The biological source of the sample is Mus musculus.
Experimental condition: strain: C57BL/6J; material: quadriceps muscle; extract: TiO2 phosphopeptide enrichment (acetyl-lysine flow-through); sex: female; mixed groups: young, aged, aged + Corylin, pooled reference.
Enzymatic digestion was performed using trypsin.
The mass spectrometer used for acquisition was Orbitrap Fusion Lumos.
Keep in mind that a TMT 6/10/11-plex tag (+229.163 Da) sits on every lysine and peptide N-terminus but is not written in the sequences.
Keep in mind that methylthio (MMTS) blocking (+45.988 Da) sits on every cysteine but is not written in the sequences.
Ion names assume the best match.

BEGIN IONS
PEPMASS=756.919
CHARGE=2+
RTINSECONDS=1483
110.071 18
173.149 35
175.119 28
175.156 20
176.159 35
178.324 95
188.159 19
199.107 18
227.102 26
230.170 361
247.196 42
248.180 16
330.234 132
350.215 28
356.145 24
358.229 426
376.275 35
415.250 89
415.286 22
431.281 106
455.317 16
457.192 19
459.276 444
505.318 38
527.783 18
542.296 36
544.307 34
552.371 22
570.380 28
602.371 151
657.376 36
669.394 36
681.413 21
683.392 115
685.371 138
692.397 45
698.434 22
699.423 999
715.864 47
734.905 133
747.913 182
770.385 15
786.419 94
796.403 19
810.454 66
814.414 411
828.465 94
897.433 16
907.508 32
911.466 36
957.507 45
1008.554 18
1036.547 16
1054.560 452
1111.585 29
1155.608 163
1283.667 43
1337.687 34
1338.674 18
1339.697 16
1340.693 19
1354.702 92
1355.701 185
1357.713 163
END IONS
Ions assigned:
- 505.318: y2+ +KE
- 602.371: y3+ +P
- 699.423: y4+ +P
- 350.215: y4++
- 828.465: y5+ +E
- 957.507: y6+ +E
- 1054.560: y7+ +P
- 527.783: y7++
- 1155.608: y8+ +T
- 358.229: b1+ +Q
- 459.276: b2+ +T
- 685.371: b4+ +PE
- 814.414: b5+ +E
- 911.466: b6+ +P
- 683.392: b8++ +PK
- 681.413: y4-H2O+
- 810.454: y5-H2O+
- 1036.547: y7-H2O+
- 796.403: b5-H2O+
- 330.234: a1+
- 431.281: a2+
- 657.376: a4+
- 786.419: a5+
- 747.913: prec-H2O++
- 199.107: int. TP
- 227.102: int. PE
- 356.145: int. PEE
- 455.317: int. PK
- 457.192: int. TPEE
- 552.371: int. PPK
- 907.508: int. PEEPPK
- 230.170: intact tag
Sequence: QTPEEPPKE, very strong, 99%
Modifications: only the fixed ones; Formula: C61[13C]8H111N13[15N]2O22; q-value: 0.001; From protein: Myosin-binding protein C, fast-type (Mybpc2, Q5XKE0); Protein positions: 25-33; Protein's organism: Mus musculus; Cleavage: one end was not made by the enzyme; Residues whose order the peaks leave open: none